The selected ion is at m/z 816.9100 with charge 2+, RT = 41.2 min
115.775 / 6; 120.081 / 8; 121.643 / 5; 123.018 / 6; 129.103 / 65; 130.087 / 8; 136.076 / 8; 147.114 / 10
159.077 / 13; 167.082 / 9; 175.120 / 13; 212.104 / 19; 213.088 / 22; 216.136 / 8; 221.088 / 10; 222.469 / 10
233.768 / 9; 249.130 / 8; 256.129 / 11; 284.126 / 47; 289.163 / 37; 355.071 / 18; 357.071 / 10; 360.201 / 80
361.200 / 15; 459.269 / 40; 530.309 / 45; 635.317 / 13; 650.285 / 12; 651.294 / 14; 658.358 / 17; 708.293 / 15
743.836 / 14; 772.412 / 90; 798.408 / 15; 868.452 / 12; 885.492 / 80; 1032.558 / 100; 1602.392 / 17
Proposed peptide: ETSPNAFLNQAVAGGR with an M+1 precursor [45%] or ETSPN[+0.9840]AFLNQAVAGGR [45%]
A deamidated peptide is hard to tell from a heavier isotope of the unmodified one.
Protein: Phospholipase B1, membrane-associated (PLB1, Q6P1J6) | Location: 461-476 | Neutral mass: 1631.805 Da (M+1 peak)
Annotation (top candidate): 175.12 = y1 +R; 289.16 = y3 +GG; 360.20 = y4 +A; 459.27 = y5 +V; 530.31 = y6 +A; 658.36 = y7 +Q; 772.41 = y8 +N; 885.49 = y9 +L; 1032.56 = y10 +F; 213.09 = b2-H2O; 212.10 = int(PN); 120.08 = F immonium

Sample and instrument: organism=Homo sapiens. Protease for the digest: trypsin. Fragment ions were generated by HCD.